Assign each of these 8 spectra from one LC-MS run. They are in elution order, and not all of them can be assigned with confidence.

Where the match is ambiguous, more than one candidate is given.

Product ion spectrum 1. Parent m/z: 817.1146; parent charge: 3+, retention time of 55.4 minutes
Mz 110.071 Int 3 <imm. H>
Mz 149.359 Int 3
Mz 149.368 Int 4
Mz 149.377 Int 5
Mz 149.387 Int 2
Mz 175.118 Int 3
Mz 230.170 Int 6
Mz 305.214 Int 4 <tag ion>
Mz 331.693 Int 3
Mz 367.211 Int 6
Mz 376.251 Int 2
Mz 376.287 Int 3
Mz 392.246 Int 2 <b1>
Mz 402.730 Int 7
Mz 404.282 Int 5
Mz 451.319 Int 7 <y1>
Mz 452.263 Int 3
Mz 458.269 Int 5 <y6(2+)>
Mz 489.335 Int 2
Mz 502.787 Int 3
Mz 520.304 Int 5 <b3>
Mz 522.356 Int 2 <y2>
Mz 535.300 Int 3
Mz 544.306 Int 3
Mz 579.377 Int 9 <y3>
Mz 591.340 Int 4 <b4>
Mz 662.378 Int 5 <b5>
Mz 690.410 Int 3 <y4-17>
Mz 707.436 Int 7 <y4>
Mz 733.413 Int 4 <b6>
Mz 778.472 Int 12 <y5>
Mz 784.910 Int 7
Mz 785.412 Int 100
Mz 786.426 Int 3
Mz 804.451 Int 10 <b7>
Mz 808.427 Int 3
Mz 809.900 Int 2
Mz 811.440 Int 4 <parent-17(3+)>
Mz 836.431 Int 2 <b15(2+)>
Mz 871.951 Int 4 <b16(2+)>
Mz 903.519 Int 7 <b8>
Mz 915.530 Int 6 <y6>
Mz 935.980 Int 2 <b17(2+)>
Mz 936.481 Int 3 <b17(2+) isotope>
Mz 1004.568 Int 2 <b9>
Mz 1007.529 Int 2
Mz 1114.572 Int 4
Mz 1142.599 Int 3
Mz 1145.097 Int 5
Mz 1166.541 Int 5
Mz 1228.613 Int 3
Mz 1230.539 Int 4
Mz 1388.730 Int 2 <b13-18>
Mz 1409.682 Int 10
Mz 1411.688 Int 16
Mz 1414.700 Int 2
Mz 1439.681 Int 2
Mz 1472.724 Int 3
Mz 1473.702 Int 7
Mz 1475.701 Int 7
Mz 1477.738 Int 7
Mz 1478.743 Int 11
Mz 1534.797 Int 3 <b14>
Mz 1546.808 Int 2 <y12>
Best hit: (tmtpro)-SGAAAAAVTTETAQHAQGAK(tmtpro)
Match confidence: 99%
Other candidates: none

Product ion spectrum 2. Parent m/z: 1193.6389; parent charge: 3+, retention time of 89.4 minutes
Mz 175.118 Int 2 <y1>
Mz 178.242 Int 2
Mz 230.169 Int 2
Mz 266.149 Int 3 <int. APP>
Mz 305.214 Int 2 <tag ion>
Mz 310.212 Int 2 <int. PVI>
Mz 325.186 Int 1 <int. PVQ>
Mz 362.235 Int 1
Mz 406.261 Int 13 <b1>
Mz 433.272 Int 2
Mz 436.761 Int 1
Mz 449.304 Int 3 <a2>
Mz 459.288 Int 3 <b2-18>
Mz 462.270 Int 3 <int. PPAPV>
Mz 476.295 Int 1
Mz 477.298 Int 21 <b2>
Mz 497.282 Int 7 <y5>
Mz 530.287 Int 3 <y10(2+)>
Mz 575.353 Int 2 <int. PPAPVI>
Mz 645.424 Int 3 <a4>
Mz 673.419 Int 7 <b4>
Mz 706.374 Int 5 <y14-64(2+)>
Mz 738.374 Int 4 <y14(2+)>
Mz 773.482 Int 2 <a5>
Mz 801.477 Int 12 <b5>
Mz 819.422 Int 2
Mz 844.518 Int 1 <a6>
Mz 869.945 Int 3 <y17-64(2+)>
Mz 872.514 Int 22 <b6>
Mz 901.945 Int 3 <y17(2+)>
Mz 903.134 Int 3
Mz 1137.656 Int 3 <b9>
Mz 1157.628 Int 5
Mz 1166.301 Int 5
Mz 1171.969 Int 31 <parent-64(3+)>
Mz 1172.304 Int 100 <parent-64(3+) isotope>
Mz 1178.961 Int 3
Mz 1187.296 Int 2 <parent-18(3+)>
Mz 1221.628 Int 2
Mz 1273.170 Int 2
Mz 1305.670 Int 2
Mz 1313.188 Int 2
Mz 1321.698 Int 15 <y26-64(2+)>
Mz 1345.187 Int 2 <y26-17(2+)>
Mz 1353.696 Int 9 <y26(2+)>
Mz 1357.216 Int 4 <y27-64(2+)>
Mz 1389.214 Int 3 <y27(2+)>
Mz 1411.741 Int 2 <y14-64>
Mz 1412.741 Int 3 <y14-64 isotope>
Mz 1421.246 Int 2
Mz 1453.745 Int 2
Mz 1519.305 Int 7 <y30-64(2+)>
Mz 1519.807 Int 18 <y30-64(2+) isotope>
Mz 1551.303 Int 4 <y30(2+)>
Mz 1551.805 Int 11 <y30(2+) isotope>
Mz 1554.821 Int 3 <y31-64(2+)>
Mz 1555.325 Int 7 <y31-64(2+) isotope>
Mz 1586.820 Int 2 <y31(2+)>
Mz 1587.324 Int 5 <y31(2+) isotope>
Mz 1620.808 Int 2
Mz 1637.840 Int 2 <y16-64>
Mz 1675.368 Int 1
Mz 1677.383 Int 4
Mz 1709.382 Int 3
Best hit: (tmtpro)-TAPVQAPPAPVIVTETPEPAM(ox)TSGVYRPPGAR as its M+1 isotope
Match confidence: 90%
Other candidates: none

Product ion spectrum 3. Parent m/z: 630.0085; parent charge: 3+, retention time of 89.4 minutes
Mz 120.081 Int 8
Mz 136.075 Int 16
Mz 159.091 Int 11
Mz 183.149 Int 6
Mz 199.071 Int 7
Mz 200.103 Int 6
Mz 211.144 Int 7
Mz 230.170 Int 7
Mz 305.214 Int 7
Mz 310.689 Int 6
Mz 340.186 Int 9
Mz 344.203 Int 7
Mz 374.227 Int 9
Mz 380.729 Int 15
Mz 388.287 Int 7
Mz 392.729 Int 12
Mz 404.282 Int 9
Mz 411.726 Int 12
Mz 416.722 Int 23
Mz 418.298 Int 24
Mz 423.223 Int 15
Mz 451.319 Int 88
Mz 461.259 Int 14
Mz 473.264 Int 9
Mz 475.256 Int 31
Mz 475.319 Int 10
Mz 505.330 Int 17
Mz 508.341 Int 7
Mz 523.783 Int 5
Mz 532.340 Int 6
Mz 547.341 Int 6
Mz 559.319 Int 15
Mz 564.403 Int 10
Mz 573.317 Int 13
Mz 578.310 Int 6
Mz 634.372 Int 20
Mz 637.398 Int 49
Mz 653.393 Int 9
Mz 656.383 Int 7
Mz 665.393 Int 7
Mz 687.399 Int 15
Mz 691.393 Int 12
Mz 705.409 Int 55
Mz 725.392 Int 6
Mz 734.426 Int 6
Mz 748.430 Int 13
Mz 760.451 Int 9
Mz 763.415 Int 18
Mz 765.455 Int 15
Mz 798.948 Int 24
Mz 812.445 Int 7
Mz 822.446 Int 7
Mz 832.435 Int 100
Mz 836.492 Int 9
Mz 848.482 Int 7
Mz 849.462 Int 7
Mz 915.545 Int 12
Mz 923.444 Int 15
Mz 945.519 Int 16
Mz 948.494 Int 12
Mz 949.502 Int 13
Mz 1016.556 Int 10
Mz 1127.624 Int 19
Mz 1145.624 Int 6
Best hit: unknown

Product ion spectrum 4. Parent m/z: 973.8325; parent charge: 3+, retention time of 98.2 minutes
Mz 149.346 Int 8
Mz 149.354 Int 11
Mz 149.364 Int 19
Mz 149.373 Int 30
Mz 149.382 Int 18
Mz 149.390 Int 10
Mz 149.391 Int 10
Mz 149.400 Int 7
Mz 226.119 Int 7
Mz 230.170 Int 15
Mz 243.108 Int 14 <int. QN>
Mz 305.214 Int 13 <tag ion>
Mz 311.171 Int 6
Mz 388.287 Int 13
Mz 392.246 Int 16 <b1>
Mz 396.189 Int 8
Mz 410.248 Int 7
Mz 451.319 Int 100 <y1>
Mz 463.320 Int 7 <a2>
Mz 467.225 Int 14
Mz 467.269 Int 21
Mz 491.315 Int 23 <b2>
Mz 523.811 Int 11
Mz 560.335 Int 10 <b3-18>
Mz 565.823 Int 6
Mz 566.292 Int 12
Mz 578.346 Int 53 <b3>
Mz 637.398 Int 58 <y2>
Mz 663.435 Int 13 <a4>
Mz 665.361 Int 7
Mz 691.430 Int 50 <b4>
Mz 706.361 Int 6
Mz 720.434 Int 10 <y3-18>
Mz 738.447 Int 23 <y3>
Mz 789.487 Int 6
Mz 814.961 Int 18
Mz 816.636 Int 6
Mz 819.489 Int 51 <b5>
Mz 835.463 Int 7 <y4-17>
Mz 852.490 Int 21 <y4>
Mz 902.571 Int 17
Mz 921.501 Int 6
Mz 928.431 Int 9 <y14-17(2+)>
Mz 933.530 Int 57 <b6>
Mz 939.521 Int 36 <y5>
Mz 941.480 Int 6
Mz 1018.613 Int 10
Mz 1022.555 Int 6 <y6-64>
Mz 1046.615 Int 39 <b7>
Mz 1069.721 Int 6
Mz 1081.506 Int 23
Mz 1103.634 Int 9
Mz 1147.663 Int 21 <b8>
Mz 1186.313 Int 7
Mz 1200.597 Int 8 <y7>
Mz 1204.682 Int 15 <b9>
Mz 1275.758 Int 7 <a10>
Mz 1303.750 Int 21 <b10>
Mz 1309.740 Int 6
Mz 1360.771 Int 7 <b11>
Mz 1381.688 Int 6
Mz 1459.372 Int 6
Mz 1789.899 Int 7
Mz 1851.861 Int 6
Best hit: (tmtpro)-SVSIQNITGVGNDENM(ox)SNTWK(tmtpro) as its M+1 isotope
Match confidence: 99%
Other candidates: none

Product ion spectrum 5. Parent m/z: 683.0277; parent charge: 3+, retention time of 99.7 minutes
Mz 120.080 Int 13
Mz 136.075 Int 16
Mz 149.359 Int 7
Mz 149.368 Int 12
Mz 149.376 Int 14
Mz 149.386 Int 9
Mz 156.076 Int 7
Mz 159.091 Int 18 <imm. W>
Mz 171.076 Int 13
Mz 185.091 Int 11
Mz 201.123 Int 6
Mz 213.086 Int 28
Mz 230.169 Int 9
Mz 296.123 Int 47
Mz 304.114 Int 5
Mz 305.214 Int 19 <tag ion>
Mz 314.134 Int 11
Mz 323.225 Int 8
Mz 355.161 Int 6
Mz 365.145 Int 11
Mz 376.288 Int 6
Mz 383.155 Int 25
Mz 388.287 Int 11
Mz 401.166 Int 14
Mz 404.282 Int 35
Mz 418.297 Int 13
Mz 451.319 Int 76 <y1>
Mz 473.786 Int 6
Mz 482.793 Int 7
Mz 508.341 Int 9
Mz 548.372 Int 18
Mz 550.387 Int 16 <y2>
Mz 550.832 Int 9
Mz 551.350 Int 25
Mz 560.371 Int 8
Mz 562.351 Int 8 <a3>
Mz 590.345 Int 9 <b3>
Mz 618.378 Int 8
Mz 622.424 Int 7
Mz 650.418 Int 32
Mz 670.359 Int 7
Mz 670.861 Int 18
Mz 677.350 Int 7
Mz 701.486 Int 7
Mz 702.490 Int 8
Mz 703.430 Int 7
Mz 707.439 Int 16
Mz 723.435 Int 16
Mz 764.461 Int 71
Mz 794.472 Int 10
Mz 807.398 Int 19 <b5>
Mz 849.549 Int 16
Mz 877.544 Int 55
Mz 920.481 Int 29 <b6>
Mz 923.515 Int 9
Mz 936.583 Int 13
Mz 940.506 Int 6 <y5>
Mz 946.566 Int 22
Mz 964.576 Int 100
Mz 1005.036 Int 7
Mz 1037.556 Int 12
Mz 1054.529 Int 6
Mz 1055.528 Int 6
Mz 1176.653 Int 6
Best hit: (tmtpro)-DGLC(cam)GLWNEM(ox)VK(tmtpro) as its M+1 isotope
Match confidence: 95%
Other candidates: none

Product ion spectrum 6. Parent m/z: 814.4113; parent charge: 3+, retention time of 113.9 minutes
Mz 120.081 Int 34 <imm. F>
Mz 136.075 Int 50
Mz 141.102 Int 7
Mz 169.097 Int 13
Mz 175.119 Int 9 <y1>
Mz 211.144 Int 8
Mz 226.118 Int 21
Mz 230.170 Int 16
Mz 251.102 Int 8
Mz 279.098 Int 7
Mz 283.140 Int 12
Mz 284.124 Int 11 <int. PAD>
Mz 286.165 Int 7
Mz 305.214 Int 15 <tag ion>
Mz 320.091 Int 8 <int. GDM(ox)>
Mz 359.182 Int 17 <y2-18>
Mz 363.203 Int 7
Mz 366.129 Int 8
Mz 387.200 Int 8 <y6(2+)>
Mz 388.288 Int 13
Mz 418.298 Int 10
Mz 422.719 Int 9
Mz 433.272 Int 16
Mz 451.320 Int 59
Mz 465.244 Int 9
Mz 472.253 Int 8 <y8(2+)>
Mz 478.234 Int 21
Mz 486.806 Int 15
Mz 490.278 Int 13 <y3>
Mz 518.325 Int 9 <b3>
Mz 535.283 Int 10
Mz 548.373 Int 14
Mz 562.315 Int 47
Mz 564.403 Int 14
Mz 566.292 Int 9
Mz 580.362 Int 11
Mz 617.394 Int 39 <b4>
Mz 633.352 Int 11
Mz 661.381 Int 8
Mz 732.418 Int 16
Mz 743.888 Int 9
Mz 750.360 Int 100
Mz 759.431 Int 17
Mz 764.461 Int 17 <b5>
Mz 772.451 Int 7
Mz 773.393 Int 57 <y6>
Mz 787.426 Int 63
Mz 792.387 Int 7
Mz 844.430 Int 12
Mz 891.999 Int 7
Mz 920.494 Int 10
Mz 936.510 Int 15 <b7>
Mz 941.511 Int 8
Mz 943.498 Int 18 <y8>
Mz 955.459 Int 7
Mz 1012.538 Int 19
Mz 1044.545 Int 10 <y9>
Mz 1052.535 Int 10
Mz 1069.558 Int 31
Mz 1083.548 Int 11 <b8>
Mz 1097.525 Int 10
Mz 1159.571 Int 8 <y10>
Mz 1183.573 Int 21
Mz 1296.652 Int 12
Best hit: (tmtpro)-GVGVFGDM(ox)AQDTGIPADIW(ox)R
Match confidence: 75%
Other candidates: another sequence or form (prob. 25%)

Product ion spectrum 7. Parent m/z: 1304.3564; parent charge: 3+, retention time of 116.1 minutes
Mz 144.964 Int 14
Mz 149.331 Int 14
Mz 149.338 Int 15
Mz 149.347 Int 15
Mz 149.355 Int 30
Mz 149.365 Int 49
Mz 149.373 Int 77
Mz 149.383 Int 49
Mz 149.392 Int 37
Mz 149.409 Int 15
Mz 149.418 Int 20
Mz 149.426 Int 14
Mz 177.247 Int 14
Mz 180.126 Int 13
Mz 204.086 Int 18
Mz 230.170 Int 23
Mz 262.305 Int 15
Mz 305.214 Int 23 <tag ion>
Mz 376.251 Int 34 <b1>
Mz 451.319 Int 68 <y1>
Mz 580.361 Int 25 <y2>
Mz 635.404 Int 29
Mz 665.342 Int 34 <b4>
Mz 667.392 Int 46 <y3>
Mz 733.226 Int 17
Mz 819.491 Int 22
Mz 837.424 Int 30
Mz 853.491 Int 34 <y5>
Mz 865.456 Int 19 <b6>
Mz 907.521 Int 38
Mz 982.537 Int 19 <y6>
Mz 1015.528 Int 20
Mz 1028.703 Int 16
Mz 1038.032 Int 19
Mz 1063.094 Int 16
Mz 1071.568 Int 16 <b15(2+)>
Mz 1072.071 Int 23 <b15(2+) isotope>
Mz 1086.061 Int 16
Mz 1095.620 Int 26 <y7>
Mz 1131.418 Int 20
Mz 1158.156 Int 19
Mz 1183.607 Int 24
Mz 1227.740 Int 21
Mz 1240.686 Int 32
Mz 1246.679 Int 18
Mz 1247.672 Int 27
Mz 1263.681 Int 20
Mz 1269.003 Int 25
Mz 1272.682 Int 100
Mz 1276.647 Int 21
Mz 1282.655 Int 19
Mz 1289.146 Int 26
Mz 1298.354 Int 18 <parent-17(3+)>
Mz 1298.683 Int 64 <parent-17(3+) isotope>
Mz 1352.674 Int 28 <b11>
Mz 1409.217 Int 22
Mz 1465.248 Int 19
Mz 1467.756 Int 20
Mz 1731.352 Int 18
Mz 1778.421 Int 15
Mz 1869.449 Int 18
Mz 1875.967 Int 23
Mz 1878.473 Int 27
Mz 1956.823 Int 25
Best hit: (tmtpro)-ASSDLSIASSEEDK(tmtpro)LSQNAC(cam)ILESVSEK(tmtpro) as its M+1 isotope
Match confidence: 80%
Other candidates: (tmtpro)-ASSDLSIASSEEDK(tmtpro)LSQN(deam)AC(cam)ILESVSEK(tmtpro) (prob. 5%)
Either deamidation, or the instrument picked a heavier isotope.

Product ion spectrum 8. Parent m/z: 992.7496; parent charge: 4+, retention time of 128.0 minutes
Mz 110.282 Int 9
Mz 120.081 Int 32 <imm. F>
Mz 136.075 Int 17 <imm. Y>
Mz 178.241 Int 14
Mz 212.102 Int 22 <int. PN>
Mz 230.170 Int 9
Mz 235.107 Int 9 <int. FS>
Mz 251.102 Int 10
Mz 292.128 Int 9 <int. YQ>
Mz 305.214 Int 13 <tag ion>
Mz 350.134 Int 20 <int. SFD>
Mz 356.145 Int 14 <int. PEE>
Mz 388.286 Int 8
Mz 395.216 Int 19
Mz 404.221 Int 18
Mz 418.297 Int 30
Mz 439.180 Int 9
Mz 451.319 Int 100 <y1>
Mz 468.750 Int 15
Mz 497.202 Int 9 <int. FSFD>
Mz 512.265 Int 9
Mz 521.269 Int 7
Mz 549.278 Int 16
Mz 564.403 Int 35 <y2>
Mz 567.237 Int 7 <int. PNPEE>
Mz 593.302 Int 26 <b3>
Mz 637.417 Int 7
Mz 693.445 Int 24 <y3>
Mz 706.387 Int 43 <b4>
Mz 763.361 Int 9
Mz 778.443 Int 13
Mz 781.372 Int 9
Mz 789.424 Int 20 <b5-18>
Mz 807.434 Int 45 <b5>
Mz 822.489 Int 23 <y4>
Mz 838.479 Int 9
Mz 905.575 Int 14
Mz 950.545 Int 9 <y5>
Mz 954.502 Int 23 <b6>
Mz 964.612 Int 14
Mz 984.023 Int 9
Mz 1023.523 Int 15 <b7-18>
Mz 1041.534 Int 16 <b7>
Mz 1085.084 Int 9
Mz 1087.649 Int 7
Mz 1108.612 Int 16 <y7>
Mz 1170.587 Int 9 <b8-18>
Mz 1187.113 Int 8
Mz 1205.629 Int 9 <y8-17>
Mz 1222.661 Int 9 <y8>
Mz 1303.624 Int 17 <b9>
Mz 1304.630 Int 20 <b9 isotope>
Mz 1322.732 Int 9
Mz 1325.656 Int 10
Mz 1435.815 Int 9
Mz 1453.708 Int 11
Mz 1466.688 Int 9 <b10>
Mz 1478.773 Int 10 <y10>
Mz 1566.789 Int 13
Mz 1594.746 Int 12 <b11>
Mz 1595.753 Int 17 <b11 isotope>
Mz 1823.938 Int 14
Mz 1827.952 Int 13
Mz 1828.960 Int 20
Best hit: (tmtpro)-GC(cam)ALTFSFDYQPNPEETLLQQNGTQEEIK(tmtpro) as its M+2 isotope
Match confidence: 95%
Other candidates: none

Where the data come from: Taxon: Homo sapiens. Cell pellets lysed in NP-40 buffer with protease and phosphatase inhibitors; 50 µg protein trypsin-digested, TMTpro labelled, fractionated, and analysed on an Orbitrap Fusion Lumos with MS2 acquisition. The sample: strain: GSC456; material: glioblastoma stem cells; health: glioblastoma; fraction: 04. The proteins had been digested by trypsin. The instrument in this experiment was Orbitrap Fusion Lumos; ions were fragmented by HCD.